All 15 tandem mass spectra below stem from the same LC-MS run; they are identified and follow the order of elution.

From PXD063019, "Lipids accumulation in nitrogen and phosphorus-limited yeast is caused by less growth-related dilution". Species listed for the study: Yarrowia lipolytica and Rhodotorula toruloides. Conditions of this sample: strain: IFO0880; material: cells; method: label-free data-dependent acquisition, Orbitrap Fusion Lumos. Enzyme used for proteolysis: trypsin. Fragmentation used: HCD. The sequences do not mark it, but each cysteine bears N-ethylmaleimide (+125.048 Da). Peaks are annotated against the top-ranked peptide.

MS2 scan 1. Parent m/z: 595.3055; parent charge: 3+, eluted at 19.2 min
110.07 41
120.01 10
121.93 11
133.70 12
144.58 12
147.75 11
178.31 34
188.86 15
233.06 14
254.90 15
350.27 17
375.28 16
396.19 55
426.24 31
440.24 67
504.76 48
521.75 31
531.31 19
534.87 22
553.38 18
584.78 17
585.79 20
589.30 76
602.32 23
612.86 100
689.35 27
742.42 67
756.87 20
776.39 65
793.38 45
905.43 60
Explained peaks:
602.32,y6
689.35,y7
776.39,y8
905.43,y9
521.75,y10++
742.42,b8
440.24,b9++
504.76,b10++
756.87,b16++
589.30,precursor-H2O+++
110.07,immonium H
First choice: RIISGSGAHESSSSGVPR [90%]
PTMs: none | Molecular formula: C72H122N26O27 | Organism: Rhodotorula toruloides

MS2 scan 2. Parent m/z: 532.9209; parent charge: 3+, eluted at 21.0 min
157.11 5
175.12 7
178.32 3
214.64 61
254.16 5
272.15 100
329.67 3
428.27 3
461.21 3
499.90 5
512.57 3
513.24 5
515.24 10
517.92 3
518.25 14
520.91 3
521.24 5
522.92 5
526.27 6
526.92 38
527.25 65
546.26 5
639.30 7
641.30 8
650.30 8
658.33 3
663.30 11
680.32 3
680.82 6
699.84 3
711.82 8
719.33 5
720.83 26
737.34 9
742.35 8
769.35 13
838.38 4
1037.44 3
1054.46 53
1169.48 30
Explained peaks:
175.12,y1
428.27,y3
214.64,y3++
272.15,y4++
658.33,y5
329.67,y5++
546.26,y10++
639.30,y11++
720.83,y12++
650.30,b5
737.34,b6
838.38,b7
1054.46,b9
1169.48,b10
663.30,b11++
711.82,b12++
157.11,y1-H2O
254.16,y2-H2O
526.27,y4-NH3
641.30,y5-NH3
742.35,y6-NH3
719.33,b6-H2O
461.21,b8-H2O++
1037.44,b9-NH3
526.92,precursor-H2O+++
527.25,precursor-NH3+++
First choice: RYWSGSTTDDRPR [99%]
PTMs: none | Molecular formula: C67H101N23O23 | Organism: Rhodotorula toruloides

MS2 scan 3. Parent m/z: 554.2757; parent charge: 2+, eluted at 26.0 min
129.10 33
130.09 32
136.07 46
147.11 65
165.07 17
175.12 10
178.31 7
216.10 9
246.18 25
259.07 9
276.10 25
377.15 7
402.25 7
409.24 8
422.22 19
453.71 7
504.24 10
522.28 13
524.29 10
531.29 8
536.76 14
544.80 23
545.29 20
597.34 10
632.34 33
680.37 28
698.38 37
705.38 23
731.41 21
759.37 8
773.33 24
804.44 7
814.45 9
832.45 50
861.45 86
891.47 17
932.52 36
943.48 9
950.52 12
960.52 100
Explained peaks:
175.12,y1
402.25,y3
531.29,y4
632.34,y5
731.41,y6
832.45,y7
960.52,y8
276.10,b2
377.15,b3
814.45,y7-H2O
943.48,y8-NH3
259.07,b2-NH3
522.28,precursor-CH4SO++
First choice: M(ox)QTVTELNR [99%]
PTMs: oxidation on M1 | Molecular formula: C44H78N14O17S
Probable second peptide in the scan: RPETITYVK (2+), giving y1 147.11, y2 246.18, y3 409.24, b5 597.34, b6 698.38, b7 861.45, y8 950.52

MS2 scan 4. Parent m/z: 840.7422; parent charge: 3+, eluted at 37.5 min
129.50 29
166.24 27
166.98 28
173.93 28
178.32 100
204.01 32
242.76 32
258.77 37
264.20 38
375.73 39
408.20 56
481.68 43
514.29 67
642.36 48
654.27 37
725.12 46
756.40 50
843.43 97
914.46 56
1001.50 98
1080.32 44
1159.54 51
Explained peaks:
514.29,y4
642.36,y6
756.40,y7
843.43,y8
914.46,y9
1001.50,y10
First choice: TTTSTPRPSTDSSSLSASNGAPLER [90%]
PTMs: none | Molecular formula: C101H170N32O43 | Organism: Rhodotorula toruloides

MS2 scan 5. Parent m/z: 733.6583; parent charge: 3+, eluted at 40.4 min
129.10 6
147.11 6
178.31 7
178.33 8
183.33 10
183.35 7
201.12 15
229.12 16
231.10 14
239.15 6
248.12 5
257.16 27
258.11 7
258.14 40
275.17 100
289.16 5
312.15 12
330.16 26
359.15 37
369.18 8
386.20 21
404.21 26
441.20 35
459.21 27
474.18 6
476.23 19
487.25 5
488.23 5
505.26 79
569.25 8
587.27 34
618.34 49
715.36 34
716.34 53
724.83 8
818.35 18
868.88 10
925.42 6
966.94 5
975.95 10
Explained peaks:
289.16,y2
818.35,y14++
868.88,y15++
925.42,y16++
975.95,y17++
258.11,y4-H2O++
966.94,y17-H2O++
First choice: M(ox)TTLTPSYHAEAYSPEDNR [90%]
PTMs: oxidation on M1 | Molecular formula: C93H139N25O35S

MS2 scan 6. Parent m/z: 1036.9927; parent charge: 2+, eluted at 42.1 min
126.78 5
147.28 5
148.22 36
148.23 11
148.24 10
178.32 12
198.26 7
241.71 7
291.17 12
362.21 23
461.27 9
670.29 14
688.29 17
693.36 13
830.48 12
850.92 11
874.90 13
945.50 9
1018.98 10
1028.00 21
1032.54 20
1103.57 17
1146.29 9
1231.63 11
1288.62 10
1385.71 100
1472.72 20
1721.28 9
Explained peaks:
291.17,y3
362.21,y4
461.27,y5
830.48,y9
945.50,y10
1032.54,y11
1103.57,y12
1231.63,y14
1385.71,y16
693.36,y16++
1472.72,y17
850.92,y20++
688.29,b8
670.29,b8-H2O
1028.00,precursor-H2O++
First choice: VEGSGGNSPGGAASDAGQLVAGSK [90%]
PTMs: none | Molecular formula: C83H137N27O35 | Organism: Rhodotorula toruloides

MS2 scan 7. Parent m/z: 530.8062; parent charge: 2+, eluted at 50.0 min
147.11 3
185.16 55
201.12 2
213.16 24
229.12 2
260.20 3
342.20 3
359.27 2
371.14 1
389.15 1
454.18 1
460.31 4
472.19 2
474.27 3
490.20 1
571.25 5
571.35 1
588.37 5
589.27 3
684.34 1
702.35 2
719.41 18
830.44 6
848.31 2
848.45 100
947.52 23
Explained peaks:
147.11,y1
260.20,y2
359.27,y3
460.31,y4
588.37,y5
719.41,y6
848.45,y7
947.52,y8
474.27,y8++
213.16,b2
342.20,b3
702.35,b6
571.35,y5-NH3
830.44,y7-H2O
684.34,b6-H2O
185.16,a2
201.12,TV internal
229.12,VE internal
371.14,EMQ-H2O internal
389.15,EMQ internal
490.20,EMQT internal
First choice: IVEMQTVIK [99%]
PTMs: none | Molecular formula: C47H85N11O14S

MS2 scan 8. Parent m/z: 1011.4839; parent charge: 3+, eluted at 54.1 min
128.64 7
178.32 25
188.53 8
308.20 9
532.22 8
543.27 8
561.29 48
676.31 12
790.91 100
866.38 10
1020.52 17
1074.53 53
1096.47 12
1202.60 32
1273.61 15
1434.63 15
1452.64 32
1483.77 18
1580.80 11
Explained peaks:
561.29,y5
676.31,y6
1074.53,y10
1202.60,y12
1273.61,y13
1483.77,y15
1580.80,y16
790.91,y16++
866.38,b9
1096.47,b11
1452.64,b15
543.27,y5-H2O
1434.63,b15-H2O
308.20,PPL internal
First choice: GNQDATAHAETPATSPPLAGAPTSIDPETSK [90%]
PTMs: none | Molecular formula: C127H202N36O50

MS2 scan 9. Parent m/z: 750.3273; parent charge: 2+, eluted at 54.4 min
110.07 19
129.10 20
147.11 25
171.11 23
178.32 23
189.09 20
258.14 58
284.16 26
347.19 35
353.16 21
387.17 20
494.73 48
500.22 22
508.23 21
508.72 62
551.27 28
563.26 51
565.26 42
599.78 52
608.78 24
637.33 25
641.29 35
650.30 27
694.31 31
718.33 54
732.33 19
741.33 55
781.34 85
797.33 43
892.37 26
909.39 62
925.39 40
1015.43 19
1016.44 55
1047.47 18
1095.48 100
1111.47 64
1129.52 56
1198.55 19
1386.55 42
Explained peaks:
147.11,y1
347.19,y3
563.26,y5
694.31,y6
781.34,y7
909.39,y8
1095.48,y9
1386.55,y12
171.11,b2
258.14,b3
129.10,y1-H2O
892.37,y8-NH3
387.17,b4-H2O
718.33,precursor-CH4SO++
741.33,precursor-H2O++
First choice: IGSM(ox)WQSMTDAEK [99%]
PTMs: oxidation on M4 | Molecular formula: C62H98N16O23S2

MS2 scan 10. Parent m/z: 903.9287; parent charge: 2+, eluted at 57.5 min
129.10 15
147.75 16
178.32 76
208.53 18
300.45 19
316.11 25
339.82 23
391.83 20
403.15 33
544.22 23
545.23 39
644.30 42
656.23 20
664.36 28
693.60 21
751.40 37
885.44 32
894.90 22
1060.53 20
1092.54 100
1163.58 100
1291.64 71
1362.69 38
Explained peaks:
664.36,y6
751.40,y7
1092.54,y9
1163.58,y10
1291.64,y11
1362.69,y12
316.11,DEA internal
403.15,SDEA internal
First choice: ISDEAQACLSSTTLSR [90%]
PTMs: only the fixed ones | Molecular formula: C73H123N21O30S

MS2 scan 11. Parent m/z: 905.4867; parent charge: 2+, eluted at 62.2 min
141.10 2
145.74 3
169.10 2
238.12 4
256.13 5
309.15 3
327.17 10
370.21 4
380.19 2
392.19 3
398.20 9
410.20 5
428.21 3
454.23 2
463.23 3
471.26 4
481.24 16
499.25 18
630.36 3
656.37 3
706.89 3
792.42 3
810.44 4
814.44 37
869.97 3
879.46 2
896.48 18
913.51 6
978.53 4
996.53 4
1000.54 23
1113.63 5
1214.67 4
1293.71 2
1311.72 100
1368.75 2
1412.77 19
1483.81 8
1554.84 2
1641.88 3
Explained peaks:
630.36,y6
814.44,y8
913.51,y9
1000.54,y10
1113.63,y11
1214.67,y12
1311.72,y13
656.37,y13++
1412.77,y14
706.89,y14++
1483.81,y15
1554.84,y16
1641.88,y17
869.97,y18++
169.10,b2
256.13,b3
327.17,b4
398.20,b5
499.25,b6
810.44,b9
996.53,b11
1293.71,y13-H2O
238.12,b3-H2O
309.15,b4-H2O
380.19,b5-H2O
481.24,b6-H2O
792.42,b9-H2O
879.46,b10-H2O
978.53,b11-H2O
141.10,a2
370.21,a5
471.26,a6
896.48,precursor-H2O++
428.21,PSAAT internal
First choice: APSAATPTISVPSPSLSAR [99%]
PTMs: none | Molecular formula: C78H132N22O27

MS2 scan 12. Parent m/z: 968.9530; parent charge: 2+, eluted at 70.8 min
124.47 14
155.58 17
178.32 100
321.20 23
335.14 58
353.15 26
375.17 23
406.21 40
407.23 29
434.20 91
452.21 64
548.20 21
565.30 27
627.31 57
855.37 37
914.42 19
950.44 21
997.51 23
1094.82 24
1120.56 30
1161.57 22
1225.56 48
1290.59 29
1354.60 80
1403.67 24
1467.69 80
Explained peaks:
407.23,y3
627.31,y5
997.51,y8
1225.56,y9
1354.60,y10
1467.69,y11
1161.57,y9-CH4SO
353.15,b4-H2O
452.21,b5-H2O
565.30,b6-H2O
First choice: EPGSVLECQEIGYM(ox)IK [90%]
PTMs: oxidation on M14 | Molecular formula: C84H133N19O29S2

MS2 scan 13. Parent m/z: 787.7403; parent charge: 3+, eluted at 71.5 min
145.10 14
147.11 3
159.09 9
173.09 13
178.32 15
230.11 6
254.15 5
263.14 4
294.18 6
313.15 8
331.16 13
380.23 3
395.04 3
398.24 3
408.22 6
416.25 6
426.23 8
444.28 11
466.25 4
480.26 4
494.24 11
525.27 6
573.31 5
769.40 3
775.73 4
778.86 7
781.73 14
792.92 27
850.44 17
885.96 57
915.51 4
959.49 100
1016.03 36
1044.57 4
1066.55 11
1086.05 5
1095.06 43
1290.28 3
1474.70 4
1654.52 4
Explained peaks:
147.11,y1
444.28,y4
915.51,y9
1044.57,y10
792.92,y15++
850.44,y16++
885.96,y17++
1016.03,y19++
1066.55,y20++
1095.06,y21++
173.09,b2
230.11,b3
331.16,b4
959.49,b19++
1086.05,y21-H2O++
313.15,b4-H2O
426.23,b5-H2O
573.31,b6-H2O
145.10,a2
781.73,precursor-H2O+++
First choice: TAGTLFADGRPMVEGEATLPSLK [90%]
PTMs: none | Molecular formula: C103H169N27O34S | Organism: Rhodotorula toruloides

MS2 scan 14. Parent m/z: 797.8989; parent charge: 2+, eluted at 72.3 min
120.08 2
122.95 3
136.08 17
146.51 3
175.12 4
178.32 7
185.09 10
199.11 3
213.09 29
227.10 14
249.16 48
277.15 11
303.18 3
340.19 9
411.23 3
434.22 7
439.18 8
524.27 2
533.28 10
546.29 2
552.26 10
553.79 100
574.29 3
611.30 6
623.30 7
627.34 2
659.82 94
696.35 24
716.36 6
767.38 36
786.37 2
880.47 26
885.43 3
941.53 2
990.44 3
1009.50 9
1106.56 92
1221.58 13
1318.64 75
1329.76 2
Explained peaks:
175.12,y1
303.18,y2
434.22,y3
533.28,y4
696.35,y5
767.38,y6
880.47,y7
1009.50,y8
1106.56,y9
553.79,y9++
1221.58,y10
611.30,y10++
1318.64,y11
659.82,y11++
716.36,y12++
277.15,b2
249.16,a2
185.09,PD-CO internal
199.11,PE-CO internal
213.09,PD internal
227.10,PE internal
340.19,PEL internal
439.18,PDPE internal
552.26,PDPEL internal
574.29,PELAY internal
623.30,PDPELA internal
136.08,immonium Y
First choice: YIPDPELAYVMQR [99%]
PTMs: none | Molecular formula: C73H111N17O21S | Organism: Rhodotorula toruloides

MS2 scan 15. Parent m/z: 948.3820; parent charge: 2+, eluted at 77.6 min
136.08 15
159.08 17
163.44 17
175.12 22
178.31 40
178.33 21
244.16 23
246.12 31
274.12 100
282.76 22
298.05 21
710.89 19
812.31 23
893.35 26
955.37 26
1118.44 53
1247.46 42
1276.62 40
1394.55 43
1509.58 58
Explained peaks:
175.12,y1
955.37,y7
1118.44,y8
1247.46,y9
1394.55,y10
1509.58,y11
274.12,b2
246.12,a2
136.08,immonium Y
First choice: SWIDFEYDEEEYDR [99%]
PTMs: none | Molecular formula: C85H110N18O32